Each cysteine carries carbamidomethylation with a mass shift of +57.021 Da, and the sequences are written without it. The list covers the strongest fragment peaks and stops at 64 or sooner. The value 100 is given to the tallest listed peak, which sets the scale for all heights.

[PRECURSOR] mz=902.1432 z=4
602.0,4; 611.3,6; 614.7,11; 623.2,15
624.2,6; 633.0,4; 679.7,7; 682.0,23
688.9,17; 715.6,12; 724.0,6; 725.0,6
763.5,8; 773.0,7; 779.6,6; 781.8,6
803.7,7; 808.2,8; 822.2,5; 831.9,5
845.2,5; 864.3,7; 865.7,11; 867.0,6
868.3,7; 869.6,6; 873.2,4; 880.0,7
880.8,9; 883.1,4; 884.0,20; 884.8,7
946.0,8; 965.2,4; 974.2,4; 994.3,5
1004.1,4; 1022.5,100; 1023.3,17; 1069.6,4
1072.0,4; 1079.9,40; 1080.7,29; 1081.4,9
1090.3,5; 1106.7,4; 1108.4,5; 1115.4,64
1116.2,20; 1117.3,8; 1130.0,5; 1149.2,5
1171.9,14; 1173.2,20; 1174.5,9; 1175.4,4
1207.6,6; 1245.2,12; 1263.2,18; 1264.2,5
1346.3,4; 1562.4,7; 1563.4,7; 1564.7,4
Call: ESSPSDQSGETSAIADPGEAAPADQDKDSPSGSDTAK, 0.90
Elemental formula: C143H225N41O68; Calculated monoisotopic mass: 3604.5409 Da; Matched intensity: 39%; Bonds covered: 5 of 36; From protein: Uncharacterized protein (KP509_16G006300, A0A8T2SYF5); Location: 179-215; Protein's organism: Ceratopteris richardii; Residues the ladder does not order: E1-A13, P17-E19, A20-K37
Fragment assignments: 880.8 y18^2 | 1022.5 y21^2 +PGE | 682.0 y21^3 | 1079.9 y22^2 +D | 1115.4 y23^2 +A | 1171.9 y24^2 +I | 688.9 b14^2 | 1174.5 b12-H2O

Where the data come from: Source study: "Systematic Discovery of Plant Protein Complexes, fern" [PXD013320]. The material is from Ceratopteris richardii. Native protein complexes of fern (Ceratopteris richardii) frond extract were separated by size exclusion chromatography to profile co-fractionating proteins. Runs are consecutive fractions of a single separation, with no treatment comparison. Recorded for this sample: run type: fraction series; material: frond extract; extract: native extract, size exclusion chromatography. Proteolytic enzyme: trypsin. Recorded on Orbitrap Fusion. Fragment masses are of low resolution, good to about 0.5 m/z.